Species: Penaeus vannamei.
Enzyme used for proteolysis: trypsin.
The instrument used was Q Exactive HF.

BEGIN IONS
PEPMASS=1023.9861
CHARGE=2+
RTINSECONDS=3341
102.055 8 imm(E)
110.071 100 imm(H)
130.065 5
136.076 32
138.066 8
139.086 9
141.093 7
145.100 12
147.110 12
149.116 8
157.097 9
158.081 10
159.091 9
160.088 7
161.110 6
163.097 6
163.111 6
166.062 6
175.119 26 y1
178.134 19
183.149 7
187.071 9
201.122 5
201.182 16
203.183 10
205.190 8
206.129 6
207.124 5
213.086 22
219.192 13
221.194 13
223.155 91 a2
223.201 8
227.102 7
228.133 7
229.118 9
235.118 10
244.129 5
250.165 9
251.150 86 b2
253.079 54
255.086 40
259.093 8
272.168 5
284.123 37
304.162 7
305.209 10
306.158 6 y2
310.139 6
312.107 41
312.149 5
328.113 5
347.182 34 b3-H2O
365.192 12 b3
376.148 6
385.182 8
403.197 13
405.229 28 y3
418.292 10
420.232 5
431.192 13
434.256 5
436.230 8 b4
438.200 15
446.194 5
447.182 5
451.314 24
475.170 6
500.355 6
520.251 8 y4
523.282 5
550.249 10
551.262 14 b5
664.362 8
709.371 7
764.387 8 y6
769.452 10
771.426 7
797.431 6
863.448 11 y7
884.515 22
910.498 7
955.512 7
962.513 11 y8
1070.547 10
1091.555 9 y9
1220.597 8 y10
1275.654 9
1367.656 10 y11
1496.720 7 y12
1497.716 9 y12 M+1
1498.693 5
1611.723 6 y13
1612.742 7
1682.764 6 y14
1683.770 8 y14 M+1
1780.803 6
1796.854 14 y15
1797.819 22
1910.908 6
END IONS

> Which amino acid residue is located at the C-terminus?
It is arginine (R).

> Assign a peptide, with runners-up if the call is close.
HLNADEFEEVVLMDVMR (0.99)